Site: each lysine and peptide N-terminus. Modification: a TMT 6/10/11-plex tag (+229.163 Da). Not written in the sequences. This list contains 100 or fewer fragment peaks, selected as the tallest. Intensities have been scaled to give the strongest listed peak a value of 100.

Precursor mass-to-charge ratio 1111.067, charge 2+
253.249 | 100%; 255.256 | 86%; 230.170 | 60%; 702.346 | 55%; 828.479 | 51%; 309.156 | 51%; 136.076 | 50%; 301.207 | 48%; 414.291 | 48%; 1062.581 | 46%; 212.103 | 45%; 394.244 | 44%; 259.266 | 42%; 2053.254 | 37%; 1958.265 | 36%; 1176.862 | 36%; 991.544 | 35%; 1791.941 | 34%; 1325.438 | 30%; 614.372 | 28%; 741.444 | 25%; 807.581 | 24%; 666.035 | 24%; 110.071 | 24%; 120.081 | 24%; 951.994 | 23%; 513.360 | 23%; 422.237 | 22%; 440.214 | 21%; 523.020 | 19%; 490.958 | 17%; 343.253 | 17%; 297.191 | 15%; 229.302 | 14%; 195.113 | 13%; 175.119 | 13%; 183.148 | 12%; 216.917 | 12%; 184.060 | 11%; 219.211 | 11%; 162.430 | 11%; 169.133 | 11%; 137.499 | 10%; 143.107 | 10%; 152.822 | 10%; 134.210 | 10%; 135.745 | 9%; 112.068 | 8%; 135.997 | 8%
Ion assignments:
702.346  y6
301.207  b1 +A
414.291  b2 +I
513.360  b3 +V
741.444  b5 +NN
828.479  b6 +S
991.544  b7 +Y
1062.581  b8 +A
309.156  int(PPN)
422.237  int(PPNI)
440.214  int(PNID)
120.081  imm. F
136.076  imm. Y
230.170  whole tag
Peptide call: AIVNNSYAYFFPPNIDF - firm, 99%
Formula: C105[13C]4H150N21[15N]O28; Explained intensity: 40%; Backbone bonds with an ion: 8 of 16; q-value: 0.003; Protein: Transmembrane protein (KIW84_076844, A0A9D5A412); Taxon: Pisum sativum; Precursor neutral mass: 2220.119 Da; Specificity: one end was not made by the enzyme; Residues the ladder does not order: Y9-F11, P12-F17

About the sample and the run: The sample was prepared from Lathyrus oleraceus subsp. oleraceus. Recorded for this sample: material: seed protein isolate. The proteins were cleaved with trypsin. Instrument | Q Exactive.